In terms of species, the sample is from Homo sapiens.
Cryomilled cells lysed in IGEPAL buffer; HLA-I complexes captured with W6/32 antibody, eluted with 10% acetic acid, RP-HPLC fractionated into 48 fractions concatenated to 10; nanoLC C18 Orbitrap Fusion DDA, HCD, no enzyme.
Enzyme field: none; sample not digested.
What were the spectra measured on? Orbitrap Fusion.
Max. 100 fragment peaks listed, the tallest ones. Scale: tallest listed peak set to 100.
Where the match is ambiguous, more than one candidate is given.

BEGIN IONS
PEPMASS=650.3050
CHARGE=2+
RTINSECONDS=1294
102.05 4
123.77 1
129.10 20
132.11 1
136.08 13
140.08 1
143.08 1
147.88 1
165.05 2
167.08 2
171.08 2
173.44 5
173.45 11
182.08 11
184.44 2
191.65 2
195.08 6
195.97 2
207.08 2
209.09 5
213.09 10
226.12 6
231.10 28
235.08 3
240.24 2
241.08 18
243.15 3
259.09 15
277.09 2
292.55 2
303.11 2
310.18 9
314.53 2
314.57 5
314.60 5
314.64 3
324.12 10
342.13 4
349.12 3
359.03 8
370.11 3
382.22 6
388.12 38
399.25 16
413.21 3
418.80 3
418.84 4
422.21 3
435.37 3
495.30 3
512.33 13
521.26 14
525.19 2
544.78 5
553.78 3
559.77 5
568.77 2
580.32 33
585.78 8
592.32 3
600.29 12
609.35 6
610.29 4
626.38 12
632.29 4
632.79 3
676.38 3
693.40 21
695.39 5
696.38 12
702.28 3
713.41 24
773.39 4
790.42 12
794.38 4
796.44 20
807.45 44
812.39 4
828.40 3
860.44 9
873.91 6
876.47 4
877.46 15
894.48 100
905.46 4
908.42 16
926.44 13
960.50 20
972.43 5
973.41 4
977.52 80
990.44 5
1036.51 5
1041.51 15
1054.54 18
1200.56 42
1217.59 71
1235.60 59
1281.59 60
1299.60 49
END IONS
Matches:
1) EEM(ox)SNLRNKY - 99%
Molecular formula: C53H86N16O20S
Calculated mass: 1298.5925 Da
Intensity explained: 51%
Backbone bonds with an ion: 8 of 9
Species: Homo sapiens
Precursor neutral mass: 1298.595 Da
Order not fixed by the main ion series: R7-N8
Matched peaks: 102.05 [a1], 136.08 [immonium Y], 182.08 [y1], 231.10 [a2], 241.08 [b2-H2O], 259.09 [b2], 310.18 [y2], 342.13 [b3-CH4SO], 349.12 [int M(ox)SN], 388.12 [b3-H2O], 399.25 [int RNK], 512.33 [int LRNK], 521.26 [y8++], 553.78 [y9-CH4SO++], 559.77 [b9++], 580.32 [y4], 585.78 [y9++], 676.38 [y5-NH3], 693.40 [y5], 702.28 [b6-H2O], 790.42 [y6-NH3], 807.45 [y6], 812.39 [b7-CH4SO], 876.47 [y7-H2O], 877.46 [y7-NH3], 894.48 [y7], 926.44 [b8-CH4SO], 972.43 [b8-H2O], 973.41 [b8-NH3], 977.52 [y8-CH4SO], 990.44 [b8], 1041.51 [y8], 1299.60 [precursor]